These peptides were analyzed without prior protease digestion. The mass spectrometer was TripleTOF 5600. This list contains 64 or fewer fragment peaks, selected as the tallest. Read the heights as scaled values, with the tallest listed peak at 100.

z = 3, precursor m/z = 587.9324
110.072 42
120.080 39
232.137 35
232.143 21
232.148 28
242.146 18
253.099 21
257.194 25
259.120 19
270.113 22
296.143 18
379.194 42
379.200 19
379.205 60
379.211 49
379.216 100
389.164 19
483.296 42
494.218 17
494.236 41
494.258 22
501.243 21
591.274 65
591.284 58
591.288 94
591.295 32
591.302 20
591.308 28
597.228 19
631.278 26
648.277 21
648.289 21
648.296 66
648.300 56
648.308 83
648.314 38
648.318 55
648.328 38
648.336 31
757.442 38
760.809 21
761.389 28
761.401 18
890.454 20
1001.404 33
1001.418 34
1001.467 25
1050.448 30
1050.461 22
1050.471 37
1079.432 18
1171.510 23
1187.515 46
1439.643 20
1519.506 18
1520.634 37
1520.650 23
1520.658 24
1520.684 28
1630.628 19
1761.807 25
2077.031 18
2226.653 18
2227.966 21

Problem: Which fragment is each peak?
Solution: {"110.072": "imm. H", "120.080": "imm. F", "242.146": "b2", "296.143": "y5 2+", "379.211": "y3", "494.236": "y4", "591.288": "y5", "631.278": "y6-NH3", "648.308": "y6", "648.328": "b5-CH4SO", "760.809": "y13 2+", "761.389": "y7", "890.454": "y8", "1001.404": "b8", "1050.471": "y10", "1171.510": "b10", "1187.515": "y11", "1520.634": "y13"}

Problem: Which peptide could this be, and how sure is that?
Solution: LQWM[Oxidation]HGCELGPDGRF
Assignment confidence: 0.98
Also possible: nothing close